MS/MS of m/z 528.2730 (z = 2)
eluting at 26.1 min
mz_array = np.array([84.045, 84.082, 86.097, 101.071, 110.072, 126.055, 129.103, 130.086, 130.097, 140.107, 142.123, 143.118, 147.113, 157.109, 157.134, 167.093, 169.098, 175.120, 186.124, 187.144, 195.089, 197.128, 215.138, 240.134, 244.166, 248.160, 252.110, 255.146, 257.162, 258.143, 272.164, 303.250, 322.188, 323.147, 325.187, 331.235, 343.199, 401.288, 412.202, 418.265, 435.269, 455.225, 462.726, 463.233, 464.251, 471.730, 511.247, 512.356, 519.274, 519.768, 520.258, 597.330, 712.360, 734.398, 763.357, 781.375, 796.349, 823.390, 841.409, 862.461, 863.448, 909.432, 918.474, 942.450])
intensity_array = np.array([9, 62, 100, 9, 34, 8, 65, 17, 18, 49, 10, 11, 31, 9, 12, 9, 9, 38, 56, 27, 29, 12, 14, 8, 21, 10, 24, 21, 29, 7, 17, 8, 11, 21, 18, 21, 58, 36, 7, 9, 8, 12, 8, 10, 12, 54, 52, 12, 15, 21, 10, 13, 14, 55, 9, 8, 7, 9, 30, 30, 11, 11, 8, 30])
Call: ITEDHEK[Propionyl]K
Confidence: probable, 90%
Also possible: none
Modifications: propionylation on K7
Precursor error: +1.9 ppm
Explained intensity: 43%
Source protein: Ribosome production factor 2 homolog (RPF2, Q9H7B2)
Position in protein: 292-299
Organism: Homo sapiens
Precursor neutral mass: 1054.531 Da
Order not shown by the fragments: H5-E6
Matched peaks: 86.097 imm. L/I, 129.103 y1-H2O, 84.082 imm. K-NH3, 471.730 y7²⁺, 110.072 imm. H, 147.113 y1, 841.409 y6, 942.450 y7, 187.144 a2, 519.768 prec-NH3²⁺, 331.235 y2, 130.086 y1-NH3, 519.274 prec-H2O²⁺, 712.360 y5, 215.138 b2, 597.330 y4, 455.225 b7²⁺, 197.128 b2-H2O, 909.432 b7, 84.045 imm. E-H2O, 823.390 y6-H2O, 462.726 y7-H2O²⁺, 412.202 y6-H2O²⁺

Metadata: Species of origin: Homo sapiens. Proteins were subjected to digestion with trypsin. Acquisition: HCD on Q Exactive HF.